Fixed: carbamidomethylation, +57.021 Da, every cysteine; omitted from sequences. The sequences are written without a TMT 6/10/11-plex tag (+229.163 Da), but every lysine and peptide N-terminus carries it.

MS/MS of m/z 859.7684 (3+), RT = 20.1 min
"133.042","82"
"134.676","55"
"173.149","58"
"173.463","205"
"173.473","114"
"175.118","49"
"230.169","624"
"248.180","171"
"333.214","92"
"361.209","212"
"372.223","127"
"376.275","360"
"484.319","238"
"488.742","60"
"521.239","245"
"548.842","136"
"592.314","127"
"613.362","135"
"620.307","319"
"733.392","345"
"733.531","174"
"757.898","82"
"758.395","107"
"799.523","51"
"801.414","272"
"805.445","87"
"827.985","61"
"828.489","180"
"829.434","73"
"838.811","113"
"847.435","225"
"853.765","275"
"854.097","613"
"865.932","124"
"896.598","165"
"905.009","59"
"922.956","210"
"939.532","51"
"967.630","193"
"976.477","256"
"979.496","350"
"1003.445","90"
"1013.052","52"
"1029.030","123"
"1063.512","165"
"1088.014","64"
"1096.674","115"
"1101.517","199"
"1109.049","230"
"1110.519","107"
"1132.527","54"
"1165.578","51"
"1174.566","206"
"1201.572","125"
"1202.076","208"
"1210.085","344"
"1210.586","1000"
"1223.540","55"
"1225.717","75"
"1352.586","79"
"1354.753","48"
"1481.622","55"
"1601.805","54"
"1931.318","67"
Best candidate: MCVLNESCEEEAYKK [99%]
Chemical formula: C101[13C]12H184N23[15N]3O35S3
Mass error: -2.3 ppm
Bond coverage: 14 of 14
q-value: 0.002
Measured neutral mass: 2576.283 Da
Peptide ends: one end was not made by the enzyme
Order taken from the database: none
Identified fragments: 376.275: y_1 +K; 733.531: y_2 +K; 896.598: y_3 +Y; 967.630: y_4 +A; 484.319: y_4^2+; 1096.674: y_5 +E; 548.842: y_5^2+; 1225.717: y_6 +E; 613.362: y_6^2+; 1354.753: y_7 +E; 757.898: y_8^2+ +C; 801.414: y_9^2+ +S; 865.932: y_10^2+ +E; 922.956: y_11^2+ +N; 979.496: y_12^2+ +L; 1029.030: y_13^2+ +V; 1109.049: y_14^2+ +C; 361.209: b_1 +M; 521.239: b_2 +C; 620.307: b_3 +V; 733.392: b_4 +L; 847.435: b_5 +N; 976.477: b_6 +E; 1063.512: b_7 +S; 1223.540: b_8 +C; 1352.586: b_9 +E; 1481.622: b_10 +E; 1101.517: b_14^2+; 333.214: a_1; 592.314: a_3; 853.765: p-18^3+; 854.097: p-17^3+; 133.042: immonium C(cam); 230.169: tag ion; 758.395: y_8^2+ iso1

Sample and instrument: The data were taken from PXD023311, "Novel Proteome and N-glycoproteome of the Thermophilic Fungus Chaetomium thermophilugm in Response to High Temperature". Organism: Thermochaetoides thermophila. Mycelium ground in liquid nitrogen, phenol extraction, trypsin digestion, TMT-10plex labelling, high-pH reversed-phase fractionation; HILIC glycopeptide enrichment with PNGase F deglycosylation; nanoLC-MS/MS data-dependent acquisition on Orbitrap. The sample: strain: CGMCC 3.17990; material: mycelium; medium: CCM medium; time: 3 days growth; temperature: 30, 50 and 55 °C mixed in one TMT set; fraction: 11. Proteins were cut into peptides with trypsin. Instrument: Q Exactive Plus (fragmentation by HCD).